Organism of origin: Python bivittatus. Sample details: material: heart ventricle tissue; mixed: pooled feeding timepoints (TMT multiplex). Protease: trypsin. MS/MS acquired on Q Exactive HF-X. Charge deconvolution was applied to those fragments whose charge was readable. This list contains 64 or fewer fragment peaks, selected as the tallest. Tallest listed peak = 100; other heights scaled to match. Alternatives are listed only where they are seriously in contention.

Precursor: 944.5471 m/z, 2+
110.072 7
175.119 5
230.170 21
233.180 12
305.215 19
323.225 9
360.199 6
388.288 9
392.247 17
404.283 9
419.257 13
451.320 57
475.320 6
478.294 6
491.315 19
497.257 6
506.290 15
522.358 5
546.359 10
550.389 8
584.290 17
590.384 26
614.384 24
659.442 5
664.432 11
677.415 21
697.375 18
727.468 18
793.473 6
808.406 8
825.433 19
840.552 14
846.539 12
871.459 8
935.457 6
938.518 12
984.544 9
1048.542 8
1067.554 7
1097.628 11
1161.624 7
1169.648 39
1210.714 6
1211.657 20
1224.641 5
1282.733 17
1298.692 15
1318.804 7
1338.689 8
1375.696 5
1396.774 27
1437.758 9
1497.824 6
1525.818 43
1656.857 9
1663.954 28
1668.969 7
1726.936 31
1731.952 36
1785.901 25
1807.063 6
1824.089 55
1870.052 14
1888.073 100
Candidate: (tmtpro)-NSPM(ox)ANIIIYK(tmtpro) [99%]
Mods: a TMTpro tag on the N-terminus, oxidation on M4 and a TMTpro tag on K11 | Formula: C73[13C]14H144N16[15N]4O23S | Monoisotopic mass: 1887.0785 Da | Intensity explained: 22% | Protein match: Intercellular adhesion molecule 3-like (LOC103061947, A0A9F2WLW4) | Organism: Python bivittatus | Observed mass: 1887.080 Da | Order taken from the database: P3-N6
Interpreted peaks:
m/z 305.215: cleaved tag
m/z 419.257: b1+
m/z 451.320: y1+
m/z 478.294: a2+
m/z 506.290: b2+
m/z 614.384: y2+
m/z 727.468: y3+
m/z 840.552: y4+
m/z 871.459: b6-CH4SO+
m/z 935.457: b6+
m/z 984.544: b7-CH4SO+
m/z 1048.542: b7+
m/z 1097.628: b8-CH4SO+
m/z 1161.624: b8+
m/z 1210.714: b9-CH4SO+
m/z 1318.804: y9-CH4SO+